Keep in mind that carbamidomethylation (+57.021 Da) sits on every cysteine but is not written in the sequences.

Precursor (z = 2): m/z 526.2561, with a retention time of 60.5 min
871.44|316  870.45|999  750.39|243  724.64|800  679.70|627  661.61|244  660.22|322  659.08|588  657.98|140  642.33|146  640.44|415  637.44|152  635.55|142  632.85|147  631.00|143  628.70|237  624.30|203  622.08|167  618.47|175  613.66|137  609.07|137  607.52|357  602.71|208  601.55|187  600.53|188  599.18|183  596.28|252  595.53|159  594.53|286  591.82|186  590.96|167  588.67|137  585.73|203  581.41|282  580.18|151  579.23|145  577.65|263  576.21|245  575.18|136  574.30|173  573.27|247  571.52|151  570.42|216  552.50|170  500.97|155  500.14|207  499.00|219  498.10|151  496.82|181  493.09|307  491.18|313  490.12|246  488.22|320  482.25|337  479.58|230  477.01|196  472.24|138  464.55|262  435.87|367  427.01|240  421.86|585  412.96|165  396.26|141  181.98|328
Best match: DSVDRSPIY
P(correct): 99%
Next best: none
Modified residues: none
Calculated monoisotopic mass: 1050.4982 Da
Protein match: Staphylococcal nuclease domain-containing protein 1 (snd1, Q9Y7U7)
Position in protein: 436-444
Taxon: Schizosaccharomyces pombe
Precursor neutral mass: 1050.498 Da
Identified fragments: y1 181.98; b8++ 435.87; b5 573.27; b6-H2O 642.33; y6 750.39; b8 870.45; b8 iso1 871.44

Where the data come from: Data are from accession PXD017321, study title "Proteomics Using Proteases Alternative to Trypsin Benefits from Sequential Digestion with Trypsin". The specimen is from Schizosaccharomyces pombe OY26. Recorded for this sample: strain: oy26; material: whole cell lysate; extract: in-gel digest with AspN. Cleavage enzyme: Asp-N. Instrument used: LTQ Orbitrap Elite. Fragmentation used: CID. Fragment m/z values are accurate only to about 0.5.